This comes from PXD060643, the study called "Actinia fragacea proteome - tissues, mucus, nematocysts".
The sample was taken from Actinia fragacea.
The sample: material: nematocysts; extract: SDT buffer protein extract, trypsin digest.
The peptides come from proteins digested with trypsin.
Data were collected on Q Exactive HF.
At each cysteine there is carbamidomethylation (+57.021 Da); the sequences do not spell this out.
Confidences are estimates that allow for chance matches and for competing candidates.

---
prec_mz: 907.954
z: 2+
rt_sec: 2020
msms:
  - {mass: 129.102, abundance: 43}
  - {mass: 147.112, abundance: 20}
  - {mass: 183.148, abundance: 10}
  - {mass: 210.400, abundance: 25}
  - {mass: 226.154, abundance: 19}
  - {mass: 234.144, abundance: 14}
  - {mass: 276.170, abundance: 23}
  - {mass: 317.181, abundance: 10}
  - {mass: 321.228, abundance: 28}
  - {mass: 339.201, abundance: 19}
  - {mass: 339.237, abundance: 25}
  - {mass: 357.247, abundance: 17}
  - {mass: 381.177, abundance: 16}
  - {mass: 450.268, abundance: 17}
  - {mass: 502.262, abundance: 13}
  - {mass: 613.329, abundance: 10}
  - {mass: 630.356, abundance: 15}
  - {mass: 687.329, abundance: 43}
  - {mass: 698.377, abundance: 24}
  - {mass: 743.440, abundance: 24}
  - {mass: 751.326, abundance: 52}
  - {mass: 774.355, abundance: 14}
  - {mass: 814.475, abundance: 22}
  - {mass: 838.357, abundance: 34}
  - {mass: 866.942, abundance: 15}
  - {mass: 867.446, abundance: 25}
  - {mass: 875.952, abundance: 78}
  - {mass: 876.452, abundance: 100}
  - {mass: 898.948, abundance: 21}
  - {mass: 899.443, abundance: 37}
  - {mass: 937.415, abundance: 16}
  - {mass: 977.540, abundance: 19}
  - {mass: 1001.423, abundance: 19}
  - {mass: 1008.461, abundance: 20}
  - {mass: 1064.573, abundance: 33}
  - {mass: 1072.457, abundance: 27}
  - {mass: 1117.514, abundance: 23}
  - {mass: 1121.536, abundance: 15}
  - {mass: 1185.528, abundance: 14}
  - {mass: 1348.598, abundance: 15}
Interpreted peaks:
129.10 → y1-H2O
147.11 → y1
226.15 → b2
234.14 → y2
317.18 → y3-CH4SO
321.23 → b3-H2O
339.20 → internal PIQ
339.24 → b3
381.18 → y3
450.27 → b4-NH3
502.26 → internal PIQY
613.33 → b5-NH3
630.36 → b5
687.33 → y7-CH4SO
743.44 → b6
751.33 → y7
774.36 → y8-CH4SO
814.48 → b7
838.36 → y8
875.95 → parent-CH4SO 2+
876.45 → parent-CH4SO 2+ isotope
898.95 → parent-H2O 2+
899.44 → parent-NH3 2+
977.54 → b8
1001.42 → y9
1008.46 → y10-CH4SO
1064.57 → b9
1072.46 → y10
1121.54 → y11-CH4SO
1348.60 → y12
Suggested sequence: KPIQYLAYSPGSQ(+0.98)M(+15.99)SK (confidence 70%) or KPIQYLAYSP(+15.99)GSQ(+0.98)MSK (confidence 25%)
The fragments leave the site open.
Protein: Uncharacterized protein LOC116297541 (LOC116297541, A0A6P8I287); Precursor neutral mass: 1813.893 Da